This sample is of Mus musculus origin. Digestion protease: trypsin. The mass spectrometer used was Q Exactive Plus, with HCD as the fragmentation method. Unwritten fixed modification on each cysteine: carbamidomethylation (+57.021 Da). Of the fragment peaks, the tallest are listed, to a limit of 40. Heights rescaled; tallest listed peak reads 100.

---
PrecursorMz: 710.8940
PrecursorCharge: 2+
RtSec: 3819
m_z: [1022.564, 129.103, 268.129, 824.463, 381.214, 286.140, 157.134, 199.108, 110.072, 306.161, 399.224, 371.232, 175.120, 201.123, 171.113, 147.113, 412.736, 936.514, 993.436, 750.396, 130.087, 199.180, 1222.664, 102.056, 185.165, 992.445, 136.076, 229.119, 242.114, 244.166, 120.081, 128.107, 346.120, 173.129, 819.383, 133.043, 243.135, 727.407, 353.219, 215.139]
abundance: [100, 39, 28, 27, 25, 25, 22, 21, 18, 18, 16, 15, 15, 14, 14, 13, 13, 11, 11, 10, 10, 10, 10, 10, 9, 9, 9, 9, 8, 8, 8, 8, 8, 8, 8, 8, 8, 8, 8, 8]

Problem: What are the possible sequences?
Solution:
1. TPSLPTPPTREPK - 0.99

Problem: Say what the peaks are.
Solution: 102.056: E immonium; 129.103: y1-H2O; 130.087: y1-NH3; 147.113: y1; 171.113: a2; 173.129: SL-CO internal; 199.108: b2; 201.123: SL internal; 244.166: y2; 268.129: b3-H2O; 286.140: b3; 371.232: a4; 381.214: b4-H2O; 399.224: b4; 412.736: y7++; 727.407: y6; 824.463: y7; 1022.564: y9

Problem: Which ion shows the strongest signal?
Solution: m/z 1022.564, ion y9, the last 9 residues (PTPPTREPK), charge 1+.

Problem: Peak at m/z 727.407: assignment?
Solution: The ion y6 accounts for m/z 727.407: the last 6 residues (PTREPK), charge 1+.

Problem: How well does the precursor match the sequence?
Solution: Referenced to the computed m/z of 710.8934, the error is +0.9 ppm.